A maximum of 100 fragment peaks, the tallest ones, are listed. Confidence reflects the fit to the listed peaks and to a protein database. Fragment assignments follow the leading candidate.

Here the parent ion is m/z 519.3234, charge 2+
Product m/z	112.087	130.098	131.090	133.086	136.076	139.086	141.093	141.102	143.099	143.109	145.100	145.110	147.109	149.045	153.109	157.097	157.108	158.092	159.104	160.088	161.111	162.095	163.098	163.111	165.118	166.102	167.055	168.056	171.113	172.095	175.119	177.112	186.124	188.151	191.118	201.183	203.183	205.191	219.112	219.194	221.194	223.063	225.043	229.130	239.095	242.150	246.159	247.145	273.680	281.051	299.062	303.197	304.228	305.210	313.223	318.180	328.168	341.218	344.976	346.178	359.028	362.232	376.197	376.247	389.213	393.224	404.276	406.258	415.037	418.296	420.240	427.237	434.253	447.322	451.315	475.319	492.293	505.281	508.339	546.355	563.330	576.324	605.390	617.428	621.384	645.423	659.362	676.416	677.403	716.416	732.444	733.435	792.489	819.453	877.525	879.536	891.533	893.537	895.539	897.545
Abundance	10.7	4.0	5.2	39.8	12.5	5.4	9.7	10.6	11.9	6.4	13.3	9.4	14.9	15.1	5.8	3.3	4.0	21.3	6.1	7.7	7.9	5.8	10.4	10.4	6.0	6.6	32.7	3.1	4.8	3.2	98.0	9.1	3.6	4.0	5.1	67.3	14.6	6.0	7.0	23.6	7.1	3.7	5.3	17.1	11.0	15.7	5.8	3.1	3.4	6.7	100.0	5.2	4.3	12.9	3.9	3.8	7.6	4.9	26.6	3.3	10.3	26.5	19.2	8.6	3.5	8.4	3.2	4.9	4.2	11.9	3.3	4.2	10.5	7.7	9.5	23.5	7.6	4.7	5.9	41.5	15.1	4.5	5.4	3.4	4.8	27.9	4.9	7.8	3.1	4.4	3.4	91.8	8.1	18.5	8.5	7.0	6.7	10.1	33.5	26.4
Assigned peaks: y1 +R (175.119); y2 +A (246.159); y3 +F (393.224); y4 +V (492.293); y5 +A (563.330); y6 +L (676.416); b1 +(+304.21)-G (362.232); b2 +L (475.319); b3 +A (546.355); b4 +V (645.423); b5 +F (792.489); y1-H2O (157.108); y1-NH3 (158.092); y2-NH3 (229.130); y3-NH3 (376.197); a2 (447.322); a4 (617.428); int. AVF (318.180); Imm-R-NH3 (112.087); tag ion (305.210)
Call: (+304.21)-GLAVFAR
Confidence: 0.99
Next best: n/a
Modifications: an iTRAQ 8-plex tag on the N-terminus; Molecular formula: C41[13C]7H80N13[15N]O11; Calculated mass: 1036.6336 Da; Precursor error: -1.3 ppm; Bond coverage: 6 of 6; Source protein: Large ribosomal subunit protein bL28 (rpmB, B0JLJ8); Position in protein: 63-69; Organism: Microcystis aeruginosa; Order not fixed by the main ion series: none

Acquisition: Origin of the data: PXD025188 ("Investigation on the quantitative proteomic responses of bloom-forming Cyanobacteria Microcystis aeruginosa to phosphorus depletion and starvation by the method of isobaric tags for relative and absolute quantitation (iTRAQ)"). Sample source (organism): Microcystis aeruginosa. Experimental condition: strain: FACHB-905; material: cells; medium: BG-11 with varied phosphorus; time: 7 days; mixed conditions: phosphorus 5.4 mg/L (2 replicates), 0.054 mg/L (3 replicates), 0 mg/L (3 replicates); fraction: SCX fraction 5. The peptides come from proteins digested with trypsin. Spectra were recorded on Q Exactive HF using HCD fragmentation.